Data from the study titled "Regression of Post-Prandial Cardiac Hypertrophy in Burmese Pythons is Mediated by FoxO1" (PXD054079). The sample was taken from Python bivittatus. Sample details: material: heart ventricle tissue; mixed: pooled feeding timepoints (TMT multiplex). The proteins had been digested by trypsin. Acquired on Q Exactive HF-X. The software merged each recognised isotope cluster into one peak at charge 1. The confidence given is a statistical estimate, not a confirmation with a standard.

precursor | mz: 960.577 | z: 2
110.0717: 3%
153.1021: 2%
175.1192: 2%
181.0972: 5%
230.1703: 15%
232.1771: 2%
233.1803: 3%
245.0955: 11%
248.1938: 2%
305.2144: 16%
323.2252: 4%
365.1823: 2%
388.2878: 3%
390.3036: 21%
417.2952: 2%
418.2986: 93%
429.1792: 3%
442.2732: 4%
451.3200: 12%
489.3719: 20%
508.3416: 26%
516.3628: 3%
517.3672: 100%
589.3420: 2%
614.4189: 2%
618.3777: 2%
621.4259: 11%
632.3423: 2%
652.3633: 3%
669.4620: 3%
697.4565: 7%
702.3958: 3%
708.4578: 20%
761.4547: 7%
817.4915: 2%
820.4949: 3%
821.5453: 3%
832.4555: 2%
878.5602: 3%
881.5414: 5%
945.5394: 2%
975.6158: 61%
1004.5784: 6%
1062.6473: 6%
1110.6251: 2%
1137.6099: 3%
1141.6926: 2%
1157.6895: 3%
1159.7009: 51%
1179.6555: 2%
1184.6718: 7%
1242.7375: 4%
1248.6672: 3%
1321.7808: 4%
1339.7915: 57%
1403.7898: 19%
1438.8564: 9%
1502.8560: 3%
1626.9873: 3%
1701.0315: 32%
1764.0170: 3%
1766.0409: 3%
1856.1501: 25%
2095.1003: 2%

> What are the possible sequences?
- (+304.21)-LVPM(+15.99)PSPGLSLGK(+304.21) [firm, 98%]

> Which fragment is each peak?
245.0955	internal PM(+15.99)
305.2144	whole tag
390.3036	a1
418.2986	b1
429.1792	internal PM(+15.99)PS
451.3200	y1
489.3719	a2
508.3416	y2
517.3672	b2
614.4189	b3
621.4259	y3
697.4565	b4-CH4SO
702.3958	y11^2
708.4578	y4
761.4547	b4
821.5453	y5
878.5602	y6
881.5414	b6-CH4SO
945.5394	b6
975.6158	y7
1062.6473	y8
1141.6926	y9-H2O
1159.7009	y9
1242.7375	y10-CH4SO
1339.7915	y11-CH4SO
1403.7898	y11
1438.8564	y12-CH4SO
1502.8560	y12

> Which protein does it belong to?
Short-chain specific acyl-CoA dehydrogenase, mitochondrial (ACADS, A0A9F5IRZ8), residues 180 to 192.

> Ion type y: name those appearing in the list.
y1, y2, y3, y4, y5, y6, y7, y8, y9, y11 and y12.

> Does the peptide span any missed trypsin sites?
None.